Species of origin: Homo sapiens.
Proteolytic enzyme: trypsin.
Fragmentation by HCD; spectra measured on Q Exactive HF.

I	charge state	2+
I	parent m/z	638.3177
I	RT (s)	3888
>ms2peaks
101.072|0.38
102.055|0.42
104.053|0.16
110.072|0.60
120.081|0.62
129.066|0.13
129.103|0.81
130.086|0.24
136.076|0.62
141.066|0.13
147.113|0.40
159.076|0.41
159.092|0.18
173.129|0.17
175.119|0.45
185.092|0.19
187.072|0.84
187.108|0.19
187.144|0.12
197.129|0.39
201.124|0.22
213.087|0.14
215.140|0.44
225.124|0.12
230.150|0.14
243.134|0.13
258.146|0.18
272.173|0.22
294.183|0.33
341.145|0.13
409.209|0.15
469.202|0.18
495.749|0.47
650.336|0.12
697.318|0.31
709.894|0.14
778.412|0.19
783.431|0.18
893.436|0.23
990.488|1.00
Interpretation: DAVPDQQLDFK (0.99)
Modified residues: none; Formula: C56H86N14O20; Matched intensity: 61%; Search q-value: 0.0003; Protein's organism: Homo sapiens; Residues whose order the peaks leave open: D1-A2, Q6-L8
Peak assignments: {"101.07": "Q immonium", "120.08": "F immonium", "129.10": "y(1)-H2O", "130.09": "y(1)-NH3", "147.11": "y(1)", "159.08": "a(2)", "185.09": "PD-CO internal", "187.07": "b(2)", "197.13": "VP internal", "213.09": "PD internal", "258.15": "a(3)", "294.18": "y(2)", "341.15": "PDQ internal", "409.21": "y(3)", "469.20": "PDQQ internal", "495.75": "y(8)²⁺", "697.32": "PDQQLD internal", "778.41": "y(6)", "893.44": "y(7)", "990.49": "y(8)"}